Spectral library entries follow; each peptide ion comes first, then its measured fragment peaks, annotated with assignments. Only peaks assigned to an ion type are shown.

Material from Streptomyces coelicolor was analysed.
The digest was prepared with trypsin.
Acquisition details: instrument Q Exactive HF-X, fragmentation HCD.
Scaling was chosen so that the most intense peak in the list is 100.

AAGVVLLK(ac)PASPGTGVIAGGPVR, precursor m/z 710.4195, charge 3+
115.087	12	a2
126.091	72	imm(K(ac)-NH3)
127.086	17	internal PG-CO
141.102	11	internal PA-CO
155.081	11	internal PG
157.133	28	internal IA-CO
169.097	18	internal PA
175.119	62	y1
185.128	38	internal IA
185.165	15	internal VL-CO
200.103	22	b3
213.159	15	internal VL
228.134	14	internal AGV
238.118	12	internal PAS-H2O
256.128	30	internal PAS
271.176	36	a4
284.196	22	internal LK(ac)
299.171	37	b4
397.280	18	internal LLK(ac)
398.237	18	b5
428.263	18	y4
485.282	100	y5
511.324	27	b6
531.805	14	y12-H2O++
540.811	25	y12++
556.320	96	y6
624.409	20	b7
669.405	89	y7
768.473	12	y8
794.514	34	b8
825.500	26	y9
983.569	12	y11
1080.614	44	y12
1335.734	14	y15
Certainty: 0.99

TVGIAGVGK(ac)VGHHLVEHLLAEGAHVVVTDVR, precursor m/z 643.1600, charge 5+
110.071	22	imm(H)
126.091	8	imm(K(ac)-NH3)
129.102	7	internal VG-CO
143.118	32	imm(K(ac))
157.097	2	internal VG
171.113	17	internal GI
173.128	100	a2
175.118	5	y1
201.123	28	b2
228.134	5	internal GK(ac)
242.149	5	internal GIA
258.144	19	b3
274.187	72	y2
285.155	3	internal AGVG
299.171	5	internal GIAG
327.202	2	internal VGK(ac)
343.234	6	a4
371.229	2	b4
462.765	3	y8++
490.261	3	y4
526.795	3	y10++
589.330	8	y5
626.835	3	y12++
676.370	3	b14-NH3++
683.376	5	y13++
688.398	17	y6
739.916	4	y14++
787.467	8	y7
796.439	4	y22+++
808.449	3	y15++
872.151	7	y24+++
872.479	14	y24+++ isotope
924.177	4	y26+++
947.857	4	y27+++
1052.584	2	y10
1252.663	2	y12
Certainty: 0.99